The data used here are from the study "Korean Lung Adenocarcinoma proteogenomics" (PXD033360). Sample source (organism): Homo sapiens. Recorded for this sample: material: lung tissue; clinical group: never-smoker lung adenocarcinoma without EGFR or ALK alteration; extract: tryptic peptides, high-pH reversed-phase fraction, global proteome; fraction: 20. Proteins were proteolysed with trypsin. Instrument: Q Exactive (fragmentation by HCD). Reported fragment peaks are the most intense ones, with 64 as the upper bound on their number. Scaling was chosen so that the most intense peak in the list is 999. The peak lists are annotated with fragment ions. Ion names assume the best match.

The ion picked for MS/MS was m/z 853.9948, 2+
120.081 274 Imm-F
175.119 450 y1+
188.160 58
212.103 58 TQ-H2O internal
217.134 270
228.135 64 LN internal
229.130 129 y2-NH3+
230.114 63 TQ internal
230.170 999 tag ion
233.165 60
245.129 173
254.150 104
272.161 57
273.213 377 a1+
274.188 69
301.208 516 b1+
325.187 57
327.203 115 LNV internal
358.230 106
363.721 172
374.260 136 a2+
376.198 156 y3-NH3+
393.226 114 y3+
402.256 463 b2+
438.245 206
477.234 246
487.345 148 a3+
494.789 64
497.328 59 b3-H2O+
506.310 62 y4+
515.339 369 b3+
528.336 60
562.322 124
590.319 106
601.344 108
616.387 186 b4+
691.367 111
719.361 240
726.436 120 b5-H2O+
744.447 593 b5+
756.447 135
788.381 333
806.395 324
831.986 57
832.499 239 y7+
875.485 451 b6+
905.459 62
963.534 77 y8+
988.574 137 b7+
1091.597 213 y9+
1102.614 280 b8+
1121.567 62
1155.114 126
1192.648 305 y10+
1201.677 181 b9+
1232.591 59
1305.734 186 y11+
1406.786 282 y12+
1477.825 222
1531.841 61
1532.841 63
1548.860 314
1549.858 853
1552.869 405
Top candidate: [+229.1629]-ATLTQMLNVIFAR
Est. probability: 99%
Theoretical neutral mass: 1705.9752 Da | Error: -0.1 ppm | Explained intensity: 59% | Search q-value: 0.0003 | From protein: Brefeldin A-inhibited guanine nucleotide-exchange protein 1 (ARFGEF1, Q9Y6D6) | Stretches of unproven order: F11-A12
Likely co-fragmented peptide: [+229.1629]-SC[+57.0215]LESVQPFLASILEELM[+15.9949]GPVSSGFSEVR, 4+, precursor 854.19. Ions: y2+ 274.188, b2+ 477.234, b3+ 590.319, b4+ 719.361, b5+ 806.395, b6+ 905.459, y11+ 1121.567